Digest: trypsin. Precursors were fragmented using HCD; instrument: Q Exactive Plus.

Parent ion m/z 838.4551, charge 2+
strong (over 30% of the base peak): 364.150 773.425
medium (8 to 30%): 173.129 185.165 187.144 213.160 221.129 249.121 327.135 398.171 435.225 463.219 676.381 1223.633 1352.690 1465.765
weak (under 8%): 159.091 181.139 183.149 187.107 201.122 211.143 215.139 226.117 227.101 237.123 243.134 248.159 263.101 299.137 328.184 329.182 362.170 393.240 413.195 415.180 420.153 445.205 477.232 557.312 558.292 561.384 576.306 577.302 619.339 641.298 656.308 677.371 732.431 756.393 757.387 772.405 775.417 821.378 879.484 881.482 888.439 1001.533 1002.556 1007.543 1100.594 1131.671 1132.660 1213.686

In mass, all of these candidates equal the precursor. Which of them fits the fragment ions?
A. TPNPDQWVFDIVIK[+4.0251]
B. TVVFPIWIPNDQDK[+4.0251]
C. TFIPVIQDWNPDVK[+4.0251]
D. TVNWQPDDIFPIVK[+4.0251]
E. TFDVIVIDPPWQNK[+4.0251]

TFDVIVIDPPWQNK[+4.0251], candidate E. Per candidate, the matched b and y ions number 0 for A, 1 for B, 2 for C, 1 for D and 11 for E.

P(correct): 0.99
Identified fragments: 159.09 = immonium W | 185.17 = internal-VI-CO | 213.16 = internal-VI | 221.13 = a2 | 248.16 = y2-NH3 | 249.12 = b2 | 263.10 = internal-FD | 328.18 = internal-DVI | 362.17 = internal-FDV | 364.15 = b3 | 393.24 = y3 | 435.23 = a4 | 445.21 = b4-H2O | 463.22 = b4 | 558.29 = b5-H2O | 576.31 = b5 | 676.38 = y5 | 756.39 = y6-NH3 | 773.43 = y6 | 888.44 = y7 | 1001.53 = y8 | 1100.59 = y9 | 1213.69 = y10